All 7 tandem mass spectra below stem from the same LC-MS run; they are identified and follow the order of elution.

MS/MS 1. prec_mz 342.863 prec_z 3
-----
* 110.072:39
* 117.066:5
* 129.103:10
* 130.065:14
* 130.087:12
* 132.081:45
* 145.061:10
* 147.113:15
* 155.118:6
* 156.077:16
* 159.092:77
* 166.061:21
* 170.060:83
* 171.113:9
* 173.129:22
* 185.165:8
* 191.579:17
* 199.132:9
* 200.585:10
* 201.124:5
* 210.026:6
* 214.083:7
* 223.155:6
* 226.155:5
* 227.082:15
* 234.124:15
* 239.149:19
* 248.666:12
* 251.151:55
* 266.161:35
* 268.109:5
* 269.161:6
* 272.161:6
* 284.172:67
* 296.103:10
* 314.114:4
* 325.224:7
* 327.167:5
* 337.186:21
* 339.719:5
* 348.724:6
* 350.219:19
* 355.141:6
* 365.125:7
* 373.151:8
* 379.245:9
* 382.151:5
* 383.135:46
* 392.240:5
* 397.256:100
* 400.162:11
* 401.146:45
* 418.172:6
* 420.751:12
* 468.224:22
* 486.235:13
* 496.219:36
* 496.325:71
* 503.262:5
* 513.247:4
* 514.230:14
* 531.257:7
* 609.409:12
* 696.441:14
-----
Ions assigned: 147.113 (y1+ +K), 284.172 (y2+ +H), 397.256 (y3+ +I), 199.132 (y3++), 496.325 (y4+ +V), 248.666 (y4++), 609.409 (y5+ +L), 696.441 (y6+ +S), 348.724 (y6++), 392.240 (y7++ +S), 420.751 (y8++ +G), 418.172 (b4+), 531.257 (b5+ +L), 129.103 (y1-H2O+), 130.087 (y1-NH3+), 266.161 (y2-H2O+), 379.245 (y3-H2O+), 339.719 (y6-H2O++), 400.162 (b4-H2O+), 513.247 (b5-H2O+), 503.262 (a5+), 337.186 (precursor-NH3+++), 117.066 (GS-CO internal), 145.061 (GS internal), 173.129 (SL-CO internal), 201.124 (SL internal), 223.155 (IH-CO internal), 251.151 (IH internal), 350.219 (VIH internal), 110.072 (immonium H), 159.092 (immonium W)
Assignment: WGSSLVIHK
Est. probability: 0.99
Mods: none | Cleavages seen: 8 of 8

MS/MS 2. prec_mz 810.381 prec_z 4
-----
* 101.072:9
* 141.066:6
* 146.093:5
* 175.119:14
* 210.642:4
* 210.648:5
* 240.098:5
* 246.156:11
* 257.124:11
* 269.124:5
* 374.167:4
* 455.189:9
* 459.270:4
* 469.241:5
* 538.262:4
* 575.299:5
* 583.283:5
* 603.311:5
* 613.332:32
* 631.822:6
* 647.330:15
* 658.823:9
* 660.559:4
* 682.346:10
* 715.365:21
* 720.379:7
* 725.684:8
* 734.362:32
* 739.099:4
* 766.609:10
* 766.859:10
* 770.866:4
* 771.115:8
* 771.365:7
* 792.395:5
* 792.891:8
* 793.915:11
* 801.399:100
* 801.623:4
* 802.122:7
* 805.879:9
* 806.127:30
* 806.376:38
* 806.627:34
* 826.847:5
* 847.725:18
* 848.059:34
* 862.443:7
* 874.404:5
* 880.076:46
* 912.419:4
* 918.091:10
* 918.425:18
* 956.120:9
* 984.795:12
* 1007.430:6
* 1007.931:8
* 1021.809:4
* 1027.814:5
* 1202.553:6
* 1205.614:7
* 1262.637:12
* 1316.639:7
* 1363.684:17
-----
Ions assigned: 175.119 (y1+ +R), 613.332 (y10++), 720.379 (y12++ +VD), 793.915 (y13++ +F), 862.443 (y14++ +H), 575.299 (y14+++), 725.684 (y17+++ +YC[Carbamidomethyl]Q), 1202.553 (y19++ +ND), 847.725 (y20+++ +H), 880.076 (y21+++ +P), 918.091 (y22+++ +N), 984.795 (y24+++ +SL), 770.866 (y25++++ +Q), 374.167 (b4+), 826.847 (b14++), 1007.430 (b17++ +FVD), 141.066 (b2-H2O+), 269.124 (b3-H2O+), 469.241 (b5-H2O+), 583.283 (b6-H2O+), 805.879 (precursor-H2O++++), 806.127 (precursor-NH3++++), 101.072 (immonium Q), 771.115 (y25++++ isotope), 771.365 (y25++++ 2nd isotope), 806.376 (precursor-NH3++++ isotope), 806.627 (precursor-NH3++++ 2nd isotope), 848.059 (y20+++ isotope), 918.425 (y22+++ isotope), 1007.931 (b17++ isotope)
Assignment: GTQSLNPHNDYC[Carbamidomethyl]QHFVDTGHRPQNFIR
Est. probability: 0.90
Mods: carbamidomethylation on C12 | Cleavages seen: 13 of 26

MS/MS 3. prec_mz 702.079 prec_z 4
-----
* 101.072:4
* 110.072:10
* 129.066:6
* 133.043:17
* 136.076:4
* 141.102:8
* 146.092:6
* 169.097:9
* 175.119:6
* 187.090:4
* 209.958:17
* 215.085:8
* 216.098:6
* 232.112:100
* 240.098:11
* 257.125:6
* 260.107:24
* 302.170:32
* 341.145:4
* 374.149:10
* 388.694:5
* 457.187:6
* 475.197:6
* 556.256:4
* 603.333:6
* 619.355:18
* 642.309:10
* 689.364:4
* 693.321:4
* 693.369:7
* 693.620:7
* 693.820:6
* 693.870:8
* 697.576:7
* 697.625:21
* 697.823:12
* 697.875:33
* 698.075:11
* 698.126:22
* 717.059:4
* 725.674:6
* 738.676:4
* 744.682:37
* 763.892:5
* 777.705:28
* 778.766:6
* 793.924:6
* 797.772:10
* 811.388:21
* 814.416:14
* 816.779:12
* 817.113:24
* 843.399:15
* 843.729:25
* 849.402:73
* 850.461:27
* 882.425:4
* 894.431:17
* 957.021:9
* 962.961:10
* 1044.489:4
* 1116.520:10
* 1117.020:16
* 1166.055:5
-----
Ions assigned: 175.119 (y1+ +R), 603.333 (y5+), 302.170 (y5++), 619.355 (y11++), 763.892 (y13++ +C[Carbamidomethyl]E), 814.416 (y14++ +T), 894.431 (y15++ +C[Carbamidomethyl]), 962.961 (y16++ +H), 642.309 (y16+++), 725.674 (y18+++ +SY), 1116.520 (y19++ +G), 744.682 (y19+++), 1166.055 (y20++ +V), 777.705 (y20+++), 811.388 (y21+++ +T), 849.402 (y22+++ +N), 882.425 (y23+++ +V), 260.107 (b2+ +C[Carbamidomethyl]V), 374.149 (b3+ +N), 475.197 (b4+ +T), 457.187 (b4-H2O+), 556.256 (b5-H2O+), 133.043 (a1+), 232.112 (a2+), 697.576 (precursor-H2O++++), 697.823 (precursor-NH3++++), 216.098 (NT internal), 101.072 (immonium Q), 110.072 (immonium H), 136.076 (immonium Y), 698.075 (precursor-NH3++++ isotope), 1117.020 (y19++ isotope)
Assignment: C[Carbamidomethyl]VNTVGSYHC[Carbamidomethyl]TC[Carbamidomethyl]EPPLVLDGSQRR
Est. probability: 0.99
Mods: carbamidomethylation on C1, carbamidomethylation on C10 and carbamidomethylation on C12 | Cleavages seen: 13 of 23

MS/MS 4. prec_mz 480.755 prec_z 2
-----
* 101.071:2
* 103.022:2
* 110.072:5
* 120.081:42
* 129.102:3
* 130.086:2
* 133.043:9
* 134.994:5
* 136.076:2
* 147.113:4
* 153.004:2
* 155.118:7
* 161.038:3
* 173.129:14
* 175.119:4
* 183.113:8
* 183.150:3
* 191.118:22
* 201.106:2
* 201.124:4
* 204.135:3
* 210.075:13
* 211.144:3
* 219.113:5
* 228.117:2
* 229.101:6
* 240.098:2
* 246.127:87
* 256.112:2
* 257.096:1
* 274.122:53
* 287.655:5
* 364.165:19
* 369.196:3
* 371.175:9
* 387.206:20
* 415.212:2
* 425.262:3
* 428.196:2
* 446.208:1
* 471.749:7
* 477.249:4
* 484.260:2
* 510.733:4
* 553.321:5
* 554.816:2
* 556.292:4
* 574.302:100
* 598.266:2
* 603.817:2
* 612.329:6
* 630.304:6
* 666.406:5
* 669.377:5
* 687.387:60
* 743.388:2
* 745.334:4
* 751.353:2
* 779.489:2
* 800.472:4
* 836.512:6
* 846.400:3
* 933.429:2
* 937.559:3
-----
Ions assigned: 147.113 (y1+ +K), 204.135 (y2+ +G), 364.165 (y3+ +C[Carbamidomethyl]), 477.249 (y4+ +L), 574.302 (y5+ +P), 287.655 (y5++), 687.387 (y6+ +L), 800.472 (y7+ +L), 274.122 (b2+ +C[Carbamidomethyl]L), 387.206 (b3+ +L), 484.260 (b4+ +P), 129.102 (y1-H2O+), 130.086 (y1-NH3+), 256.112 (b2-H2O+), 369.196 (b3-H2O+), 133.043 (a1+), 246.127 (a2+), 471.749 (precursor-H2O++), 183.150 (LP-CO internal), 211.144 (LP internal), 371.175 (PLC[Carbamidomethyl] internal), 428.196 (PLC[Carbamidomethyl]G internal)
Assignment: C[Carbamidomethyl]LLPLC[Carbamidomethyl]GK
Est. probability: 0.99
Mods: carbamidomethylation on C1 and carbamidomethylation on C6 | Cleavages seen: 7 of 7

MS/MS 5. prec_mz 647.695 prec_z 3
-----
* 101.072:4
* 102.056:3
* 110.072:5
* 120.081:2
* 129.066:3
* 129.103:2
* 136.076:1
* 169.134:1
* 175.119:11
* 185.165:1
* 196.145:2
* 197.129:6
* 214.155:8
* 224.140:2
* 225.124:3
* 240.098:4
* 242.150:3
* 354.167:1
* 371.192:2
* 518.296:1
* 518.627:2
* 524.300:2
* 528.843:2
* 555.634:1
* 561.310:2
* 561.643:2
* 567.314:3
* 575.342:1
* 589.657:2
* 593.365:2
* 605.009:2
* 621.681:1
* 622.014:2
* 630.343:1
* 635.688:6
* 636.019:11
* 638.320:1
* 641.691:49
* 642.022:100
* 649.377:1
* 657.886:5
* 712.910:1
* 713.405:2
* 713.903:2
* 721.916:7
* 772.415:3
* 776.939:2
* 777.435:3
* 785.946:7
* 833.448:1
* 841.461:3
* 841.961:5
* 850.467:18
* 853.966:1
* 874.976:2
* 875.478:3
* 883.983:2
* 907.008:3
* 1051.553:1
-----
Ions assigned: 175.119 (y1+ +R), 575.342 (y4+ +PFR), 528.843 (y8++), 593.365 (y9++ +E), 657.886 (y10++ +E), 721.916 (y11++ +Q), 785.946 (y12++ +Q), 524.300 (y12+++), 850.467 (y13++ +E), 567.314 (y13+++), 907.008 (y14++ +L), 605.009 (y14+++), 242.150 (b2+ +QL), 371.192 (b3+ +E), 883.983 (b14++), 649.377 (y10-NH3++), 712.910 (y11-H2O++), 713.405 (y11-NH3++), 776.939 (y12-H2O++), 777.435 (y12-NH3++), 841.461 (y13-H2O++), 841.961 (y13-NH3++), 224.140 (b2-H2O+), 225.124 (b2-NH3+), 354.167 (b3-NH3+), 874.976 (b14-H2O++), 101.072 (a1+), 214.155 (a2+), 641.691 (precursor-H2O+++), 642.022 (precursor-NH3+++), 169.134 (VP-CO internal), 197.129 (VP internal), 102.056 (immonium E), 120.081 (immonium F), 713.903 (y11-NH3++ isotope), 875.478 (b14-H2O++ isotope)
Assignment: QLEQQEEILRVPFRR
Est. probability: 0.99
Mods: none | Cleavages seen: 9 of 14

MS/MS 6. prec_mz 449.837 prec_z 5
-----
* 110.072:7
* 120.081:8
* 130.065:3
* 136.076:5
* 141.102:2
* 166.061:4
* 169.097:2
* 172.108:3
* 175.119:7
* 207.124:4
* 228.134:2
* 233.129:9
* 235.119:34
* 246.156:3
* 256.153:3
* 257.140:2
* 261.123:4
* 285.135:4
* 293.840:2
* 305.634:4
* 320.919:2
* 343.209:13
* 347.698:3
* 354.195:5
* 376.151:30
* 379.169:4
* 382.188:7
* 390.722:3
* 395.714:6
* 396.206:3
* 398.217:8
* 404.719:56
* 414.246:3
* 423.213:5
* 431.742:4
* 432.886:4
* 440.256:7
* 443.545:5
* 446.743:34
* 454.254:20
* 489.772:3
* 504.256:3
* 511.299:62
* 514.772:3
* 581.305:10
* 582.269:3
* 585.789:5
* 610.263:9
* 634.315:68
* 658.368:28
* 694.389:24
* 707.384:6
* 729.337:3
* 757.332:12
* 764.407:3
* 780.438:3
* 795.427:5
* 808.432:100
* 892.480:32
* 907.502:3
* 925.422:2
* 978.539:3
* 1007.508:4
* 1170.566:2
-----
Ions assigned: 175.119 (y1+ +R), 246.156 (y2+ +A), 343.209 (y3+ +P), 172.108 (y3++), 414.246 (y4+ +A), 511.299 (y5+ +P), 256.153 (y5++), 658.368 (y6+ +F), 795.427 (y7+ +H), 398.217 (y7++), 892.480 (y8+ +P), 446.743 (y8++), 1007.508 (y9+ +D), 504.256 (y9++), 1170.566 (y10+ +Y), 585.789 (y10++), 634.315 (y11++ +P), 423.213 (y11+++), 581.305 (b5+), 694.389 (b6+ +L), 347.698 (b6++), 808.432 (b7+ +N), 404.719 (b7++), 907.502 (b8+ +V), 454.254 (b8++), 978.539 (b9+ +A), 489.772 (b9++), 395.714 (b7-H2O++), 396.206 (b7-NH3++), 780.438 (a7+), 141.102 (AP-CO internal), 169.097 (AP internal), 207.124 (PH-CO internal), 228.134 (LN internal), 233.129 (PY-CO internal), 235.119 (PH internal), 257.140 (HF-CO internal), 261.123 (PY internal), 285.135 (HF internal), 376.151 (PYD internal), 382.188 (PHF internal), 610.263 (PYDPH internal), 707.384 (PRPELN internal), 757.332 (PYDPHF internal), 110.072 (immonium H), 120.081 (immonium F), 136.076 (immonium Y)
Assignment: TPRPELNVAPYDPHFPAPAR
Est. probability: 0.99
Mods: none | Cleavages seen: 15 of 19

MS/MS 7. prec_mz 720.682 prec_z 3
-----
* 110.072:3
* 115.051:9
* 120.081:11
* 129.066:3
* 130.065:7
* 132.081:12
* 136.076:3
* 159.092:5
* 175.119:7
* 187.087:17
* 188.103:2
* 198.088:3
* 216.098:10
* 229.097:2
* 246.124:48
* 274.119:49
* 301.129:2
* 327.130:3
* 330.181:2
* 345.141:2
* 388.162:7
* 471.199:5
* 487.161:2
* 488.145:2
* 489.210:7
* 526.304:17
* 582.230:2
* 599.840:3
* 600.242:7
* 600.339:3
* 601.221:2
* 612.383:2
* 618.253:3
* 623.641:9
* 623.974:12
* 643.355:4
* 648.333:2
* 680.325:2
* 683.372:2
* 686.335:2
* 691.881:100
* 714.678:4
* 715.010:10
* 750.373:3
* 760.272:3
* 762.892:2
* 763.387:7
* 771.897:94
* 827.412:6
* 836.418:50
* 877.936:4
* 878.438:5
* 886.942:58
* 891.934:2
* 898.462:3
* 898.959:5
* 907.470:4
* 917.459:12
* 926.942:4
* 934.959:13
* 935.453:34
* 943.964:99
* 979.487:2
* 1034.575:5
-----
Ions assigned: 175.119 (y1+ +R), 612.383 (y5+), 526.304 (y9++), 599.840 (y10++ +F), 643.355 (y11++ +S), 691.881 (y12++ +P), 771.897 (y13++ +C[Carbamidomethyl]), 836.418 (y14++ +E), 886.942 (y15++ +T), 943.964 (y16++ +N), 274.119 (b2+ +SW), 388.162 (b3+ +N), 489.210 (b4+ +T), 618.253 (b5+ +E), 1034.575 (y9-NH3+), 683.372 (y12-NH3++), 762.892 (y13-H2O++), 763.387 (y13-NH3++), 827.412 (y14-H2O++), 877.936 (y15-H2O++), 934.959 (y16-H2O++), 935.453 (y16-NH3++), 471.199 (b4-H2O+), 600.242 (b5-H2O+), 601.221 (b5-NH3+), 760.272 (b6-H2O+), 246.124 (a2+), 714.678 (precursor-H2O+++), 715.010 (precursor-NH3+++), 188.103 (NT-CO internal), 198.088 (NT-H2O internal), 216.098 (NT internal), 301.129 (WN internal), 327.130 (NTE-H2O internal), 345.141 (NTE internal), 120.081 (immonium F), 159.092 (immonium W), 600.339 (y10++ isotope), 878.438 (y15-H2O++ isotope)
Assignment: SWNTEC[Carbamidomethyl]PSFPGERPLQVR
Est. probability: 0.99
Mods: carbamidomethylation on C6 | Cleavages seen: 10 of 17

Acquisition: The sample was taken from Homo sapiens. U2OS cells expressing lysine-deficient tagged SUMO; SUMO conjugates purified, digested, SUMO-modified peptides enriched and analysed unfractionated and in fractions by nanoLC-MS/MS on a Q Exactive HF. Sample conditions: strain: U2OS; material: cells; method: Q Exactive HF; fraction: F5. Proteins were digested with trypsin. Fragmentation was carried out by HCD.